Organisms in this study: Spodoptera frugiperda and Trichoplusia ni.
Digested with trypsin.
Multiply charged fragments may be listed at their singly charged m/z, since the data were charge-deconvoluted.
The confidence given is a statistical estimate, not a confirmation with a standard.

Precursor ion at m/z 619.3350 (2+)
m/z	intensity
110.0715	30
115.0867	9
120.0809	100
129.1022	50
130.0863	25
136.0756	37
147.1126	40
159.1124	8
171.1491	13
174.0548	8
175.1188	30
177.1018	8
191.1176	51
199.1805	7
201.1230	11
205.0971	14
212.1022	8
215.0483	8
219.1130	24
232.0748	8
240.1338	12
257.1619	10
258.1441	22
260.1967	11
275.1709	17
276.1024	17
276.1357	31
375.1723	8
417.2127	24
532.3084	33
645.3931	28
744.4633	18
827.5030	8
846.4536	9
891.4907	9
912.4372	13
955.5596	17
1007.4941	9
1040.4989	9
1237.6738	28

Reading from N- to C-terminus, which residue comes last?
Lysine [K].

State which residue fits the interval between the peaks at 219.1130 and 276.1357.
gap=57.0227; residue=glycine (G); residue mass=57.0215

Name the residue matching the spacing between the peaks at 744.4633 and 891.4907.
The match is methionine (M) with oxidation: gap 147.0274, residue mass 147.0354.

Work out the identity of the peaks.
imm(F) = 120.0809; y1-H2O = 129.1022; y1-NH3 = 130.0863; y1 = 147.1126; FG-CO internal = 177.1018; a2 = 191.1176; SI internal = 201.1230; FG internal = 205.0971; b2 = 219.1130; y2-H2O = 257.1619; y2-NH3 = 258.1441; y2 = 275.1709; GAM[Oxidation] internal = 276.1024; b3 = 276.1357; GAM[Oxidation]V internal = 375.1723; y5 = 532.3084; y6 = 645.3931; y7 = 744.4633; y8-CH4SO = 827.5030; y8 = 891.4907; y10-CH4SO = 955.5596

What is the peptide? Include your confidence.
AFGAM[Oxidation]VIGSIQK, 99%

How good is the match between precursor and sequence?
Compared with the calculated m/z (619.3341), the error amounts to +1.5 ppm.

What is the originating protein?
Trifunctional purine biosynthetic protein adenosine-3 (LOC118268814, A0A9R0F2U1, Spodoptera frugiperda), residues 1126 to 1137; it is shared, with other genes numbering 1.

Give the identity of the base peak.
The peak at m/z 120.0809 is assigned to imm(F), which represents the immonium ion of phenylalanine.